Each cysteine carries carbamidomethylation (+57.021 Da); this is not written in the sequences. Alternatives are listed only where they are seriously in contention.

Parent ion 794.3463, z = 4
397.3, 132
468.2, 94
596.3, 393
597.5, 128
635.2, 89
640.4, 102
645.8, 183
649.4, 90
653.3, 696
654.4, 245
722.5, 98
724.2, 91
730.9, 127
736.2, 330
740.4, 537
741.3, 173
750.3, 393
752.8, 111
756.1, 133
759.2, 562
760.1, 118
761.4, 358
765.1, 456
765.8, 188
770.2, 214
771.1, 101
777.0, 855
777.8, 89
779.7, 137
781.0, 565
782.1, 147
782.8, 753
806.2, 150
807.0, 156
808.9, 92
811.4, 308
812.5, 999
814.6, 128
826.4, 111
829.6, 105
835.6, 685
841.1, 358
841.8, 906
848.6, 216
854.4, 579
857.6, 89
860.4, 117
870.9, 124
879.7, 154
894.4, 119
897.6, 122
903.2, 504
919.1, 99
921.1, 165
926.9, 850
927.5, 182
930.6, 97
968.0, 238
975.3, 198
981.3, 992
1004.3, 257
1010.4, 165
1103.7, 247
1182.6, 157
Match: S[Phospho]PVGKS[Phospho]PPATGSAYGSSQKEESAASGGAAYSK
How sure: 0.40
Alternatives: SPVGKS[Phospho]PPATGSAYGSSQKEES[Phospho]AASGGAAYSK - 0.10; S[Phospho]PVGKSPPATGSAYGSSQKEES[Phospho]AASGGAAYSK - 0.10; SPVGKS[Phospho]PPATGS[Phospho]AYGSSQKEESAASGGAAYSK - 0.05
The doubt is over which residue is modified.
Identified fragments for the first candidate:
397.3, 132 y3
468.2, 94 y4
596.3, 393 y6
597.5, 128 n/a
635.2, 89 n/a
640.4, 102 n/a
645.8, 183 n/a
649.4, 90 b13^2
653.3, 696 y7
654.4, 245 y7 13C
722.5, 98 n/a
724.2, 91 n/a
730.9, 127 b14^2
736.2, 330 b21^3
740.4, 537 y8
741.3, 173 y8 13C
750.3, 393 n/a
752.8, 111 n/a
756.1, 133 n/a
759.2, 562 b15^2
760.1, 118 n/a
761.4, 358 n/a
765.1, 456 b22^3
765.8, 188 n/a
770.2, 214 p-H3PO4^4
771.1, 101 n/a
777.0, 855 n/a
777.8, 89 n/a
779.7, 137 n/a
781.0, 565 n/a
782.1, 147 n/a
782.8, 753 n/a
806.2, 150 n/a
807.0, 156 n/a
808.9, 92 n/a
811.4, 308 y9
812.5, 999 b24^3
814.6, 128 n/a
826.4, 111 n/a
829.6, 105 y17^2
835.6, 685 n/a
841.1, 358 n/a
841.8, 906 n/a
848.6, 216 n/a
854.4, 579 n/a
857.6, 89 n/a
860.4, 117 n/a
870.9, 124 n/a
879.7, 154 n/a
894.4, 119 n/a
897.6, 122 n/a
903.2, 504 b28^3
919.1, 99 n/a
921.1, 165 n/a
926.9, 850 b29^3
927.5, 182 n/a
930.6, 97 n/a
968.0, 238 n/a
975.3, 198 n/a
981.3, 992 b9
1004.3, 257 n/a
1010.4, 165 n/a
1103.7, 247 b21^2
1182.6, 157 b23^2

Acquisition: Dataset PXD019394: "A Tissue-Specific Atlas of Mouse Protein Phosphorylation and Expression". The biological source of the sample is Mus musculus. The sample: run type: fraction series; material: testis; extract: phosphopeptides, SCX-IMAC enrichment; fraction: 7. Protease used: trypsin. For these measurements the instrument was LTQ Orbitrap and fragmentation was done by CID. Low-resolution MS/MS; allow 0.5 m/z on fragment masses.